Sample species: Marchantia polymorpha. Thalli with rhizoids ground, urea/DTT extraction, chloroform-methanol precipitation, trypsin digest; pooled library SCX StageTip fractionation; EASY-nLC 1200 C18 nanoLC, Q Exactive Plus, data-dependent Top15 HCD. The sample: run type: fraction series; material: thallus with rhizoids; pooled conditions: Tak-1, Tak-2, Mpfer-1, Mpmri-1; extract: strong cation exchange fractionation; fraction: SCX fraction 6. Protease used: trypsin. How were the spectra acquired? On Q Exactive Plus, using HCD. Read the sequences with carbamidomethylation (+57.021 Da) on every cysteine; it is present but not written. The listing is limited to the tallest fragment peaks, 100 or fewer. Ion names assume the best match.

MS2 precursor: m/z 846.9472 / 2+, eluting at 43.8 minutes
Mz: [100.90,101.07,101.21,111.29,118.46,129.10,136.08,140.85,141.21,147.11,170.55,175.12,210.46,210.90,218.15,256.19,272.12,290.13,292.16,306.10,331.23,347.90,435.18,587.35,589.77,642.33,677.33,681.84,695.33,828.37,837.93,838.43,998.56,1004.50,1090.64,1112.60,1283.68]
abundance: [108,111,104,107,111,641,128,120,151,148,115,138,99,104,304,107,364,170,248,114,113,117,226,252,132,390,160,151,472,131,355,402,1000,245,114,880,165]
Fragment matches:
Imm-Q 101.07
y1-H2O 129.10
Imm-Y 136.08
y1 147.11
y2 218.15
b3-H2O 272.12
b3 290.13
int. YK 292.16
y3 331.23
b4-H2O 435.18
y6 587.35
b6-H2O 677.33
b13^2 681.84
b6 695.33
precursor-NH3^2 838.43
y10 998.56
y11 1112.60
First choice: STTYKNPNSIGQAIAK
Assignment confidence: probable, 90%
Chemical formula: C73H121N21O25
Monoisotopic mass: 1691.8842 Da
Protein match: arginine--tRNA ligase (AXG93_3459s1170, A0A176W4C6)
Location: 155-170
Neutral mass: 1691.880 Da
Stretches of unproven order: S1-T3, Y4-K5, P7-I10, G11-A13